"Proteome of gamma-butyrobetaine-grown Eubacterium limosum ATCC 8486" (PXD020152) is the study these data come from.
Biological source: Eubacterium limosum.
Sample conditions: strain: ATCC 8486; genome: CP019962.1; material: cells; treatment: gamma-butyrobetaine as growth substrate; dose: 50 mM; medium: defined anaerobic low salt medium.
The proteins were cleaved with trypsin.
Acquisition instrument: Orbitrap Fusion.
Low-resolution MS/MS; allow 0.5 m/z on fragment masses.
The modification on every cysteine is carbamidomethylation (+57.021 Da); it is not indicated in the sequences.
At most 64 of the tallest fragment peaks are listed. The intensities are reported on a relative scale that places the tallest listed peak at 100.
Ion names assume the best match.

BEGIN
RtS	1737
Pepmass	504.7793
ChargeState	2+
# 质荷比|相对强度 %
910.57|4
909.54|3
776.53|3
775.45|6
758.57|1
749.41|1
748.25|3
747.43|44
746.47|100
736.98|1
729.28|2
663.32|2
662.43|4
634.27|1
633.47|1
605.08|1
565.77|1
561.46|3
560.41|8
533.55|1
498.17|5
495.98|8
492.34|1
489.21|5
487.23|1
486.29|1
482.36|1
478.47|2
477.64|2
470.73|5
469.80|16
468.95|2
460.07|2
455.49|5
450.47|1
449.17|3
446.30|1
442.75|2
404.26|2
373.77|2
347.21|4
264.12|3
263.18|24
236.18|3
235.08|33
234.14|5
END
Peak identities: y2 +SK (234.14), y3 +I (347.21), y5 +NV (560.41), y6 +W (746.47), y6++ (373.77), y7 +Y (909.54), y7++ (455.49), b2 +VY (263.18), b3 +W (449.17), b5 +NV (662.43), b6 +I (775.45), a2 (235.08), prec-H2O++ (495.98), y5 isotope (561.46), b5 isotope (663.32), y6 isotope (747.43), b6 isotope (776.53)
Sequence: VYWNVISK - 99%
Chemical formula: C49H73N11O12; Intensity explained: 78%; Bond coverage: 5 of 7; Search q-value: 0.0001; Protein: CTP synthase (pyrG, A0AAC9QYV7); Location: 95-102; Taxon: Eubacterium limosum; Observed mass: 1007.544 Da; Residues whose order the peaks leave open: N4-V5, S7-K8